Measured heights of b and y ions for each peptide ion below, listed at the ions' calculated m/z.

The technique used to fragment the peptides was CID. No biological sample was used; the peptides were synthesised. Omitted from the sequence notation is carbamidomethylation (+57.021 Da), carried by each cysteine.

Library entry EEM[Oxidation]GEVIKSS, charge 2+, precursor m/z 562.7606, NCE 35
193.082	15	y2
259.092	5	b2
321.177	100	y3
406.128	4	b3
434.261	74	y4
463.149	4	b4
466.723	4	b8^2
498.239	4	y9^2
510.239	20	b9^2
533.329	49	y5
592.192	3	b5
662.372	6	y6
691.260	10	b6
719.393	19	y7
804.344	30	b7
866.429	5	y8
932.439	19	b8
1019.471	1	b9

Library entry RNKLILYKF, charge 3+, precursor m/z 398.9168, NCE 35
136.079	3	b2^2
166.086	43	y1
200.127	5	b3^2
229.126	3	y3^2
256.669	52	b4^2
271.151	10	b2
285.668	9	y4^2
294.181	16	y2
313.211	57	b5^2
342.210	28	y5^2
369.753	52	b6^2
398.752	2	y6^2
451.285	14	b7^2
457.245	47	y3
512.330	34	b4
515.332	83	b8^2
570.329	100	y4
625.414	9	b5
683.413	62	y5
738.498	7	b6
796.497	3	y6
901.562	10	b7

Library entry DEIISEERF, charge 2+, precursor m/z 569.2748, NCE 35
166.086	3	y1
245.077	38	b2
322.187	7	y2
358.161	66	b3
447.240	9	y7^2
451.230	15	y3
471.245	52	b4
486.735	35	b8^2
558.277	10	b5
580.273	18	y4
667.305	100	y5
687.320	5	b6
780.389	78	y6
816.362	4	b7
893.473	23	y7
972.463	24	b8

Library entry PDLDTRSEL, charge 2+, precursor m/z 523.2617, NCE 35
213.087	47	b2
326.171	16	b3
348.177	2	y3
349.677	2	b6^2
360.680	1	y6^2
393.193	4	b7^2
441.198	48	b4
457.714	100	b8^2
474.735	4	y8^2
504.278	10	y4
542.246	1	b5
605.325	71	y5
698.347	7	b6
720.352	57	y6
785.379	4	b7
833.436	72	y7
914.421	12	b8
948.463	31	y8

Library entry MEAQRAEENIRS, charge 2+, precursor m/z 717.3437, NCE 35
261.090	3	b2
262.151	1	y2
332.127	3	b3
460.186	2	b4
473.208	1	b8^2
487.754	2	y8^2
489.278	22	y4
530.230	2	b9^2
551.784	2	y9^2
587.302	100	y10^2
616.287	8	b5
618.321	24	y5
651.823	3	y11^2
664.822	30	b11^2
687.324	8	b6
747.363	7	y6
816.367	21	b7
818.400	22	y7
945.409	22	b8
1059.452	12	b9
1172.536	8	b10
1173.597	3	y10

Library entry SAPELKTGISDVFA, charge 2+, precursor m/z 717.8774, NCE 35
237.123	8	y2
385.172	2	b4
449.256	3	b9^2
498.256	7	b5
525.795	1	y10^2
538.251	6	y5
550.285	5	b11^2
599.819	16	b12^2
626.351	8	b6
638.843	100	y12^2
651.335	12	y6
673.354	21	b13^2
674.361	19	y13^2
708.356	14	y7
727.398	2	b7
784.420	3	b8
809.404	6	y8
897.504	16	b9
937.499	8	y9
984.536	3	b10
1050.583	4	y10
1099.563	4	b11
1198.631	26	b12
1276.678	2	y12

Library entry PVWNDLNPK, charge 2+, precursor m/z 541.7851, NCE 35
197.128	13	b2
244.166	10	y2
358.208	7	y3
383.208	6	b3
443.725	3	y7^2
471.293	18	y4
493.259	4	y8^2
497.251	2	b4
586.320	3	y5
612.278	16	b5
700.362	14	y6
725.362	4	b6
839.405	7	b7
886.442	100	y7
985.510	5	y8

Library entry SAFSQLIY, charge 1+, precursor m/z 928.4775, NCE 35
521.235	5	b5
536.308	1	y4
634.320	36	b6
747.404	100	b7
770.408	3	y6

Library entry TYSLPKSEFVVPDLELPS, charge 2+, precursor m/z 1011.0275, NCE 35
316.187	2	y3
770.393	59	y7
777.414	1	b7
778.914	3	y14^2
788.917	7	b14^2
835.456	2	y15^2
853.438	10	b15^2
869.461	23	y8
878.972	2	y16^2
906.457	8	b8
909.980	19	b16^2
958.506	5	b17^2
968.530	3	y9
1053.525	3	b9
1115.598	1	y10
1152.594	24	b10
1251.662	100	b11
1348.715	1	b12
1463.742	2	b13
1556.821	3	y14
1576.826	3	b14
1705.868	6	b15
1818.952	22	b16

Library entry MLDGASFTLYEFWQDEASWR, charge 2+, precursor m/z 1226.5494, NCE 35
361.198	4	y2
448.230	16	y3
488.217	4	b5
519.267	17	y4
575.249	6	b6
648.310	27	y5
677.297	2	y10^2
722.318	6	b7
758.828	2	y11^2
763.337	40	y6
823.365	8	b8
891.396	50	y7
936.450	15	b9
939.428	2	y14^2
982.944	3	y15^2
1018.463	2	y16^2
1046.974	7	y17^2
1077.475	91	y8
1099.513	17	b10
1104.487	9	y18^2
1161.029	3	y19^2
1353.586	85	y10
1375.624	16	b12
1516.649	100	y11
1561.703	12	b13
1629.733	33	y12
1689.762	12	b14
1730.781	32	y13
1804.789	6	b15
1877.849	12	y14
1933.831	6	b16
1964.881	11	y15